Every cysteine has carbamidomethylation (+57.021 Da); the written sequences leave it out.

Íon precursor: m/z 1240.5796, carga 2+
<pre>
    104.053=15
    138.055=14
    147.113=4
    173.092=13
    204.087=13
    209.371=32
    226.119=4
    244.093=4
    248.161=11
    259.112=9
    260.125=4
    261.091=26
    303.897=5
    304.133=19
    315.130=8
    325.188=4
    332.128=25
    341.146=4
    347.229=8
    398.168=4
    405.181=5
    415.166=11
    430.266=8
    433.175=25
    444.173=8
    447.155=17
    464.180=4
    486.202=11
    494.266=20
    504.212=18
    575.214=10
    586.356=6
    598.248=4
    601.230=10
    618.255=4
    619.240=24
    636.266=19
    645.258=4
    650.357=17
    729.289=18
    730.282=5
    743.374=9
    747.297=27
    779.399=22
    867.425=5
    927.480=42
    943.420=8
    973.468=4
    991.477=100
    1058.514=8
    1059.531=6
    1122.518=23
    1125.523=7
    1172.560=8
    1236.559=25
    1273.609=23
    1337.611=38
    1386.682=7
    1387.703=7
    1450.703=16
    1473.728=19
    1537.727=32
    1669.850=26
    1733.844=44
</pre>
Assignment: TAMEADQPVSLTNMPDEGVM(ox)VTK - very high
Elemental formula: C102H170N26O39S3; Cleavages seen: 18 of 22; From protein: Interleukin-1 receptor antagonist protein (IL1RN, P18510); Position in protein: 148-170; Observed mass: 2479.145 Da; Stretches of unproven order: T1-A2, P8-V9, P15-D16, G18-V19
Peak labels: y1 at 147.113, y2 at 248.161, y3 at 347.229, y4 at 494.266, y6 at 650.357, y7 at 779.399, y9 at 991.477, y10 at 1122.518, y11 at 1236.559, y12 at 1337.611, y13 at 1450.703, y14 at 1537.727, y16 at 1733.844, y16(2+) at 867.425, b2 at 173.092, b3 at 304.133, b4 at 433.175, b5 at 504.212, b6 at 619.240, b7 at 747.297, b9 at 943.420, y4-CH4SO at 430.266, y6-CH4SO at 586.356, y9-CH4SO at 927.480, y9-H2O at 973.468, y10-CH4SO at 1058.514, y11-CH4SO at 1172.560, y12-CH4SO at 1273.609, y14-CH4SO at 1473.728, y16-CH4SO at 1669.850, b4-H2O at 415.166, b5-H2O at 486.202, b6-H2O at 601.230, b7-H2O at 729.289, b11-H2O at 1125.523, a4 at 405.181, QP internal at 226.119, DQ internal at 244.093, ME internal at 261.091, ADQ internal at 315.130, QPV internal at 325.188, AME internal at 332.128, DQP internal at 341.146, EADQ internal at 444.173, MEAD internal at 447.155, PDEGVM(ox) internal at 645.258, Imm-M at 104.053

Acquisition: Material from Homo sapiens was analysed. Fragmentation: HCD.